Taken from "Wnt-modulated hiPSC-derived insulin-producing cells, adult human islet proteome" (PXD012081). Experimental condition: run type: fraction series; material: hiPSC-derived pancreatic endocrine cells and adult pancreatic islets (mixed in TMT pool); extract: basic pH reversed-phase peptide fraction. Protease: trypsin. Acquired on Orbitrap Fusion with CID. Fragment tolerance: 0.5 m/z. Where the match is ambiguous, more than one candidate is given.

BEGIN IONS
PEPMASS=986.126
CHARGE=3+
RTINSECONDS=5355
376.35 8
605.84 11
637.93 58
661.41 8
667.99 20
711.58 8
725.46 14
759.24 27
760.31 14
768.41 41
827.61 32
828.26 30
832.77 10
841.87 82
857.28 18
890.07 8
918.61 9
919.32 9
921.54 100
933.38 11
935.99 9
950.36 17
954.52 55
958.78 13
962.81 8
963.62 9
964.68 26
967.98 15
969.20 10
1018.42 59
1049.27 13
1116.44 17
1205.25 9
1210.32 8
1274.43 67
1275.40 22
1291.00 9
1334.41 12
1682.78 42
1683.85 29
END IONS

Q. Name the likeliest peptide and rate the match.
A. (tmt)-C(cam)HQFC(cam)GWEGSGFPGAQPVSM(ox)DK(tmt) [99%]

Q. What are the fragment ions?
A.
| m/z | ion |
|---|---|
| 376.35 | y1 |
| 637.93 | y10++ or y3 |
| 667.99 | b8++ |
| 711.58 | y11++ |
| 725.46 | y4 |
| 759.24 | b11-H2O++ |
| 768.41 | b11++ |
| 832.77 | b12-H2O++ |
| 841.87 | b12++ |
| 890.07 | b13++ |
| 918.61 | b14++ |
| 921.54 | y6 |
| 954.52 | b15++ |
| 1018.42 | b16++ |
| 1049.27 | y7 |
| 1116.44 | b18++ |
| 1205.25 | b7 |
| 1274.43 | y10 |
| 1275.40 | y10 13C |
| 1291.00 | b21++ |
| 1334.41 | b8 |
| 1682.78 | b12 |
| 1683.85 | b12 13C |

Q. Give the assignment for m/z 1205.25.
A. At m/z 1205.25 the ion is b7, which denotes the first 7 residues (CHQFCGW), charge 1+.